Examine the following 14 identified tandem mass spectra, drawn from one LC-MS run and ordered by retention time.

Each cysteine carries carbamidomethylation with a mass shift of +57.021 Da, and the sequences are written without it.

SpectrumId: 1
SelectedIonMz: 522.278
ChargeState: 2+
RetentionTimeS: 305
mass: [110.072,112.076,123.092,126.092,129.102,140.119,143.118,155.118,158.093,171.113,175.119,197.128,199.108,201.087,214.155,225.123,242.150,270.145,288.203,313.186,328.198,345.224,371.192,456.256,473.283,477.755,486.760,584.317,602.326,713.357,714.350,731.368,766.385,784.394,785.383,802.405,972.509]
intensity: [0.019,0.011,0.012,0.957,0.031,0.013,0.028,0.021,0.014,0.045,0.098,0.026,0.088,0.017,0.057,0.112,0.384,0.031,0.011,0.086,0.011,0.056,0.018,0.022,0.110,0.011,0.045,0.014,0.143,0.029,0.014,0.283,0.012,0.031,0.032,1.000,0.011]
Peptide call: AK(+42.01)AEEQGLR (prob. 99%)
Peak labels:
175.12  y1+
288.20  y2+
345.22  y3+
473.28  y4+
602.33  y5+
731.37  y6+
802.41  y7+
972.51  y8+
486.76  y8++
242.15  b2+
313.19  b3+
158.09  y1-NH3+
328.20  y3-NH3+
456.26  y4-NH3+
584.32  y5-H2O+
713.36  y6-H2O+
784.39  y7-H2O+
785.38  y7-NH3+
477.76  y8-H2O++
225.12  b2-NH3+
214.16  a2+
171.11  int. GL
201.09  int. AE
371.19  int. K(+42.01)AE
126.09  immonium K(ac)-NH3
143.12  immonium K(ac)

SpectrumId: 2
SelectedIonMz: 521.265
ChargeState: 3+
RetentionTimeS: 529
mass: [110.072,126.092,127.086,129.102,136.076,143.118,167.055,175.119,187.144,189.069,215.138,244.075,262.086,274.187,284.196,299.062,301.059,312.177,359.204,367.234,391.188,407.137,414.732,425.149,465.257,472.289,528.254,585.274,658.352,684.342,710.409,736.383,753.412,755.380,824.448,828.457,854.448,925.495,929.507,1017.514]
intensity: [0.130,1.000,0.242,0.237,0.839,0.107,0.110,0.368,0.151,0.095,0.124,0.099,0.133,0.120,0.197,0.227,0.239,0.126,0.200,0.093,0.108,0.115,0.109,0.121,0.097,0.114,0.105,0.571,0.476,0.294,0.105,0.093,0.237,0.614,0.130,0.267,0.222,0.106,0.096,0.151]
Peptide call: LK(+42.01)CTYVAVGHSER (prob. 99%)
Peak labels:
175.12  y1+
528.25  y4+
585.27  y5+
684.34  y6+
755.38  y7+
854.45  y8+
1017.51  y9+
284.20  b2+
244.08  int. CT-H2O
262.09  int. CT
407.14  int. CTY-H2O
425.15  int. CTY
110.07  immonium H
126.09  immonium K(ac)-NH3
136.08  immonium Y
143.12  immonium K(ac)

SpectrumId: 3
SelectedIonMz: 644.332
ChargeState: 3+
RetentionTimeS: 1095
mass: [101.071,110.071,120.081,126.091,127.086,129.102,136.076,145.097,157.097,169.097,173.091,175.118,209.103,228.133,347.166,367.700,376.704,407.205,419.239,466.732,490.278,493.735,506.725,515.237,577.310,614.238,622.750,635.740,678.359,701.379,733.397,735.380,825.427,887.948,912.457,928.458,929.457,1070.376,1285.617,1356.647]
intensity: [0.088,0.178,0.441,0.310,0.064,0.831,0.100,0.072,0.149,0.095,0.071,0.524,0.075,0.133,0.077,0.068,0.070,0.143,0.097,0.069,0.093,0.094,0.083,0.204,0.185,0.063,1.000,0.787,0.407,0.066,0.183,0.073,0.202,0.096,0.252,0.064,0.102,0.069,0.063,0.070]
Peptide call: GVPALHATGSQSFTK(+42.01)TMR (prob. 99%)
Peak labels:
175.12  y1+
407.21  y3+
577.31  y4+
678.36  y5+
825.43  y6+
912.46  y7+
1285.62  y11+
1356.65  y12+
887.95  y16++
157.10  b2+
129.10  a2+
145.10  int. AT-CO
169.10  int. PA
173.09  int. AT
209.10  int. HA
419.24  int. PALH
490.28  int. PALHA
101.07  immonium Q
110.07  immonium H
120.08  immonium F
126.09  immonium K(ac)-NH3

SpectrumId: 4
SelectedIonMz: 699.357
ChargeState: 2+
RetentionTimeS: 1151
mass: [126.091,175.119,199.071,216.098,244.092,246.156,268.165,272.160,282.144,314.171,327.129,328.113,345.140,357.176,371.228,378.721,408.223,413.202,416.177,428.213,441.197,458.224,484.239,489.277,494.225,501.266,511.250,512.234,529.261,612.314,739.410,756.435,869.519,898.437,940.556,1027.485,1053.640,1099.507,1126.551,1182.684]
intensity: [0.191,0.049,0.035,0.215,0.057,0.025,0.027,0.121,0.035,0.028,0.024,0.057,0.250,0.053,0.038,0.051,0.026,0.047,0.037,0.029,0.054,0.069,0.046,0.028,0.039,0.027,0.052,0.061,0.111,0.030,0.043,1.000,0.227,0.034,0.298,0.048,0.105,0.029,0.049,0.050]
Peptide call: TK(+42.01)VEGSAAGFGFGK (prob. 90%)
Peak labels:
408.22  y4+
612.31  y6+
898.44  y10+
1027.49  y11+
1126.55  y12+
272.16  b2+
371.23  b3+
126.09  immonium K(ac)-NH3

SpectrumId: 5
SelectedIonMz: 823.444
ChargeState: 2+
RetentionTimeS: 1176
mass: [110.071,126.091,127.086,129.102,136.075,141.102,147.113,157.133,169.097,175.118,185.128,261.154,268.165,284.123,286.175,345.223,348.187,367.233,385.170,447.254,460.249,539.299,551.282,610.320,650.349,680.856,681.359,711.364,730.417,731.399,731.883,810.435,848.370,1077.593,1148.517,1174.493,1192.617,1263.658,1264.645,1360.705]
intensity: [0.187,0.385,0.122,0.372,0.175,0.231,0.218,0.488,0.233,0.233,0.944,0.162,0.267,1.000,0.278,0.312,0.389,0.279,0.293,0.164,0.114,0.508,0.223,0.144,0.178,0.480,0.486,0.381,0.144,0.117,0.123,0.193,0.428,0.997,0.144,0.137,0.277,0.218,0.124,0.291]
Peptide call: ALTPADPK(+42.01)VTYVSNK (prob. 99%)
Peak labels:
147.11  y1+
261.15  y2+
348.19  y3+
447.25  y4+
610.32  y5+
711.36  y6+
810.44  y7+
1077.59  y9+
539.30  y9++
1192.62  y10+
1263.66  y11+
1360.71  y12+
680.86  y12++
185.13  b2+
286.18  b3+
129.10  y1-H2O+
268.17  b3-H2O+
551.28  b6-H2O+
157.13  a2+
141.10  int. PA-CO
169.10  int. PA
284.12  int. PAD
367.23  int. PK(+42.01)V
385.17  int. TPAD
650.35  int. PADPK(+42.01)V
126.09  immonium K(ac)-NH3
136.08  immonium Y
681.36  y12++ iso1

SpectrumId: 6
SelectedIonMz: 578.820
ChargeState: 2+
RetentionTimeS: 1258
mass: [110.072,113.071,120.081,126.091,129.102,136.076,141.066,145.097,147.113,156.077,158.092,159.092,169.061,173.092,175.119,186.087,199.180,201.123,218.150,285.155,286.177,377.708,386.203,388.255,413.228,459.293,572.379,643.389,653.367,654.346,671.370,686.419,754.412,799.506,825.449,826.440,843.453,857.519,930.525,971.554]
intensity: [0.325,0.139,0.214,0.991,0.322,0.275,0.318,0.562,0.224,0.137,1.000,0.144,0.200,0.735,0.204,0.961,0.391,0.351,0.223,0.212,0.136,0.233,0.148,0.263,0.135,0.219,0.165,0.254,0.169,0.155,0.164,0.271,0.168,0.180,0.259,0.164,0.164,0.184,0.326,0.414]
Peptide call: NAGDLNLAGIAK (prob. 99%)
Peak labels:
147.11  y1+
218.15  y2+
388.26  y4+
459.29  y5+
572.38  y6+
686.42  y7+
799.51  y8+
971.55  y10+
186.09  b2+
129.10  y1-H2O+
201.12  y2-NH3+
169.06  b2-NH3+
158.09  a2+

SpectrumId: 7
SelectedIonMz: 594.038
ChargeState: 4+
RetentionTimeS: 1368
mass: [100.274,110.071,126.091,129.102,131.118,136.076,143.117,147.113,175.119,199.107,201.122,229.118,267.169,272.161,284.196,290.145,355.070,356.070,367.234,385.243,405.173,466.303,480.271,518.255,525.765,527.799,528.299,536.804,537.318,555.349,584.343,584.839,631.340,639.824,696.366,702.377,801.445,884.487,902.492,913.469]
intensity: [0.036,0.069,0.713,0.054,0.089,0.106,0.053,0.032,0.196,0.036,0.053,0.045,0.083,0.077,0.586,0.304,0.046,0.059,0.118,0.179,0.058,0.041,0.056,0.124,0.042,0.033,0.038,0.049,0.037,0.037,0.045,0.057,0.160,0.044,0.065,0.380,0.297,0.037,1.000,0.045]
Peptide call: LDSM(+15.99)YQEVILDHYK(+42.01)NPHGR (prob. 90%)
Peak labels:
175.12  y1+
913.47  y7+
525.77  y8++
639.82  y10++
696.37  y11++
229.12  b2+
201.12  a2+
110.07  immonium H
126.09  immonium K(ac)-NH3
136.08  immonium Y
143.12  immonium K(ac)

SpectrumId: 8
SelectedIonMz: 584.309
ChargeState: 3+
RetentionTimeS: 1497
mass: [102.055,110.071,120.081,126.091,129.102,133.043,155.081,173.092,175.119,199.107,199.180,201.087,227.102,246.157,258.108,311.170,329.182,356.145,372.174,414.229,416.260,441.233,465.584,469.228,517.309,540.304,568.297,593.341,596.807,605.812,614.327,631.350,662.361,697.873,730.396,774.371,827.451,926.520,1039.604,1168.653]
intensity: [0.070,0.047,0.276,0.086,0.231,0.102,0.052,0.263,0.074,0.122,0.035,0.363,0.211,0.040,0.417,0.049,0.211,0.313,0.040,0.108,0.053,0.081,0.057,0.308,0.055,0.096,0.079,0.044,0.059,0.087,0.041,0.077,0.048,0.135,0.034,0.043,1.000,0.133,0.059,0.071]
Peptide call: AEGVPEELVPHK(+42.01)TFR (prob. 99%)
Peak labels:
175.12  y1+
593.34  y4+
730.40  y5+
827.45  y6+
414.23  y6++
926.52  y7+
1039.60  y8+
1168.65  y9+
697.87  y11++
201.09  b2+
258.11  b3+
173.09  a2+
199.11  int. PE-CO
227.10  int. PE
356.15  int. PEE
372.17  int. EEL
469.23  int. PEEL
568.30  int. PEELV
102.06  immonium E
110.07  immonium H
120.08  immonium F
126.09  immonium K(ac)-NH3

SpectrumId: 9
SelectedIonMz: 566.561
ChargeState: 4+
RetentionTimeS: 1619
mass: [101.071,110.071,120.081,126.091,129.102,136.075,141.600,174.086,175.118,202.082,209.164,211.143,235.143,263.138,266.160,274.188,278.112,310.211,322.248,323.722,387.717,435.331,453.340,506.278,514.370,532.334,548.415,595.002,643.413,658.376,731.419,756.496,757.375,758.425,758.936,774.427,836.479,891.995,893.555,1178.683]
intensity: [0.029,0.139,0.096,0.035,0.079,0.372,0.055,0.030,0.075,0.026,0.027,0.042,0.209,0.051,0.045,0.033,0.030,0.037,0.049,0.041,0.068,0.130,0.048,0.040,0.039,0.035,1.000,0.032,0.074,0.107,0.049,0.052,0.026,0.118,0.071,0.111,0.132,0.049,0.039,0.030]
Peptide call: VYNSQGVSIHDK(+42.01)HIEIIIR (prob. 99%)
Peak labels:
175.12  y1+
514.37  y4+
643.41  y5+
756.50  y6+
893.56  y7+
532.33  y8++
1178.68  y9+
658.38  y10++
836.48  y14++
263.14  b2+
892.00  y15-NH3++
235.14  a2+
174.09  int. NS-CO
202.08  int. NS
278.11  int. YN
101.07  immonium Q
110.07  immonium H
126.09  immonium K(ac)-NH3
136.08  immonium Y

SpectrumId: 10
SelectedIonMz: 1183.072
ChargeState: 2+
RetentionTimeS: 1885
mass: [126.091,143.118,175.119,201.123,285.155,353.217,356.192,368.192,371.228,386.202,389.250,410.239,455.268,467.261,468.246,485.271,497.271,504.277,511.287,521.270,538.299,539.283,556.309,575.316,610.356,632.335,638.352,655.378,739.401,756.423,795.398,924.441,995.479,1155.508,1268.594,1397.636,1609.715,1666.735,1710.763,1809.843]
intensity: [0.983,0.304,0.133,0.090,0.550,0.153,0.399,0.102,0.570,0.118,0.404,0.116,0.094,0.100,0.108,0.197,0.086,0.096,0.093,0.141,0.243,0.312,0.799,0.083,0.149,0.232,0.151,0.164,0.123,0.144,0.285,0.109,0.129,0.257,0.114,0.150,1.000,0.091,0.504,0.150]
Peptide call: SLK(+42.01)NAVTPDEICAEYGADTLR (prob. 99%)
Peak labels:
175.12  y1+
389.25  y3+
504.28  y4+
575.32  y5+
632.34  y6+
795.40  y7+
924.44  y8+
995.48  y9+
1155.51  y10+
1268.59  y11+
1397.64  y12+
1609.72  y14+
1710.76  y15+
1809.84  y16+
201.12  b2+
371.23  b3+
485.27  b4+
556.31  b5+
655.38  b6+
756.42  b7+
353.22  b3-H2O+
467.26  b4-H2O+
468.25  b4-NH3+
538.30  b5-H2O+
539.28  b5-NH3+
638.35  b6-NH3+
739.40  b7-NH3+
285.16  int. K(+42.01)N
356.19  int. K(+42.01)NA
386.20  int. NAVT
126.09  immonium K(ac)-NH3
143.12  immonium K(ac)

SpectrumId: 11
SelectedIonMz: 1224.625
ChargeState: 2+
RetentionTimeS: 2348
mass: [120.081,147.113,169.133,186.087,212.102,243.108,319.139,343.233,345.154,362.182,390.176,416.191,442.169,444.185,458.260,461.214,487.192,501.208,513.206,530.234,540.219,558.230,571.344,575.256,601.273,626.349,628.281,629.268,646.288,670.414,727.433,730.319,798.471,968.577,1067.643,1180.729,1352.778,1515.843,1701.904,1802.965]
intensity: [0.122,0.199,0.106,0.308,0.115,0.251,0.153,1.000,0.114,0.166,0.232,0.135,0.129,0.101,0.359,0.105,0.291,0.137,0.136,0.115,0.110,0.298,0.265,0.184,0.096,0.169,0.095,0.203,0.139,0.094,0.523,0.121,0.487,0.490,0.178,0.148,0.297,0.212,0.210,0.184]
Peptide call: GQGFNAATGEYGDLVK(+42.01)AGVIDPVK (prob. 98%)
Peak labels:
147.11  y1+
343.23  y3+
458.26  y4+
571.34  y5+
670.41  y6+
727.43  y7+
798.47  y8+
968.58  y9+
1067.64  y10+
1180.73  y11+
1352.78  y13+
1515.84  y14+
1701.90  y16+
1802.97  y17+
186.09  b2+
243.11  b3+
390.18  b4+
575.26  b6+
646.29  b7+
487.19  b5-NH3+
558.23  b6-NH3+
628.28  b7-H2O+
629.27  b7-NH3+
730.32  b8-NH3+
362.18  a4+
319.14  int. GFN
120.08  immonium F

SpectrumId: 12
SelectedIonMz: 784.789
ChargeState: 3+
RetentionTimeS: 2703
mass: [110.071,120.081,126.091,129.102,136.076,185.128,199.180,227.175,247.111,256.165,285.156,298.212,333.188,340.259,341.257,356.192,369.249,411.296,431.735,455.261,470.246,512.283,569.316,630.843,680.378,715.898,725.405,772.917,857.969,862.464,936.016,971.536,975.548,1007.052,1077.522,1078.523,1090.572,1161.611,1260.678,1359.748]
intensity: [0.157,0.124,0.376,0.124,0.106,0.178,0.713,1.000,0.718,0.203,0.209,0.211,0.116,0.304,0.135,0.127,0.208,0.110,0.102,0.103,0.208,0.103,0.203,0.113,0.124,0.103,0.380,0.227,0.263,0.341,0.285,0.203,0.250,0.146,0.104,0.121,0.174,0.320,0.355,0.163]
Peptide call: LLLAAGVK(+42.01)NAVVADIHGVVHTGR (prob. 99%)
Peak labels:
333.19  y3+
470.25  y4+
569.32  y5+
725.41  y7+
862.46  y8+
431.74  y8++
975.55  y9+
1090.57  y10+
1161.61  y11+
1260.68  y12+
630.84  y12++
1359.75  y13+
680.38  y13++
715.90  y14++
772.92  y15++
857.97  y16++
936.02  y18++
971.54  y19++
1007.05  y20++
227.18  b2+
340.26  b3+
411.30  b4+
199.18  a2+
185.13  int. LA
256.17  int. LAA
285.16  int. K(+42.01)N
298.21  int. LLA
356.19  int. K(+42.01)NA
369.25  int. LLAA
455.26  int. VK(+42.01)NA
110.07  immonium H
126.09  immonium K(ac)-NH3

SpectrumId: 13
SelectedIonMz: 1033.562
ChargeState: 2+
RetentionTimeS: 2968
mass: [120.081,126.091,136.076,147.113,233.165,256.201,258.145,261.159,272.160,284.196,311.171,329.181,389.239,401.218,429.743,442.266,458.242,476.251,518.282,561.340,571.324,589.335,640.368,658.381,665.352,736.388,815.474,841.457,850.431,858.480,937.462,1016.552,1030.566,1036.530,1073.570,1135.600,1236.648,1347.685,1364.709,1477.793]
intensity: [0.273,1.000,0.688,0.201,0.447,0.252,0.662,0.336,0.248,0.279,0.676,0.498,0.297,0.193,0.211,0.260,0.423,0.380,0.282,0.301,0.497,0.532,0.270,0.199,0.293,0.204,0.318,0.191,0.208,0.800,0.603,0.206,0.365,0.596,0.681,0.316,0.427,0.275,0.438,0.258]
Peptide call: IFGTK(+42.01)IQTVVSNAFELEK (prob. 99%)
Peak labels:
147.11  y1+
389.24  y3+
518.28  y4+
665.35  y5+
736.39  y6+
850.43  y7+
937.46  y8+
1036.53  y9+
1135.60  y10+
1236.65  y11+
1364.71  y12+
1477.79  y13+
261.16  b2+
589.34  b5+
258.15  y2-H2O+
1347.69  y12-NH3+
401.22  b4-H2O+
571.32  b5-H2O+
233.17  a2+
561.34  a5+
256.20  int. K(+42.01)I-CO
272.16  int. TK(+42.01)
284.20  int. K(+42.01)I
311.17  int. GTK(+42.01)-H2O
329.18  int. GTK(+42.01)
442.27  int. GTK(+42.01)I
476.25  int. FGTK(+42.01)
120.08  immonium F
126.09  immonium K(ac)-NH3

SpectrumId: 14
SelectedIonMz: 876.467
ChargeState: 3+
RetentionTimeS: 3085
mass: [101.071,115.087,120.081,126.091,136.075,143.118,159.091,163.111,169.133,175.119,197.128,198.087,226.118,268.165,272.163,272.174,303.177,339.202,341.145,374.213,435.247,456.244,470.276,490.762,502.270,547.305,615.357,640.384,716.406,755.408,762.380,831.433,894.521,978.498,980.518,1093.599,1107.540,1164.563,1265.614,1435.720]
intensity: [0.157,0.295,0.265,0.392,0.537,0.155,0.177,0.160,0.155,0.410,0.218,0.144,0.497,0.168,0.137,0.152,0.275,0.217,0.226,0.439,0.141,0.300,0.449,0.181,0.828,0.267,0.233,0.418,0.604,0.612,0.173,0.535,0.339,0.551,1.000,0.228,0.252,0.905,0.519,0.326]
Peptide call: WLK(+42.01)GIDPQIVGLTGEFDTIQAGAR (prob. 95%)
Peak labels:
175.12  y1+
303.18  y3+
374.21  y4+
502.27  y5+
615.36  y6+
716.41  y7+
831.43  y8+
978.50  y9+
1107.54  y10+
1164.56  y11+
1265.61  y12+
1435.72  y14+
470.28  b3+
640.38  b5+
755.41  b6+
980.52  b8+
490.76  b8++
1093.60  b9+
547.31  b9++
272.17  a2+
226.12  int. PQ
339.20  int. PQI
341.15  int. DPQ
456.24  int. K(+42.01)GID
101.07  immonium Q
120.08  immonium F
126.09  immonium K(ac)-NH3
143.12  immonium K(ac)
159.09  immonium W

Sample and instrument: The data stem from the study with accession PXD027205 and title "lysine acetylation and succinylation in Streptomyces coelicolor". Organism: Streptomyces coelicolor. The study maps lysine acetylation and succinylation in Streptomyces coelicolor and tests how deleting the sirtuin-type deacylases CobB1 and CobB2 changes them. Wild type was profiled for the acetylome, and wild type, ∆SccobB1 and ∆SccobB2 were quantified in three biological replicates after antibody enrichment of acetylated or succinylated peptides. The sample: strain: M145; material: mycelium cells; medium: TSB with 50 mM glucose; time: log phase, 2 days. Proteins were cut into peptides with trypsin. MS/MS on Q Exactive HF-X, fragmentation by HCD.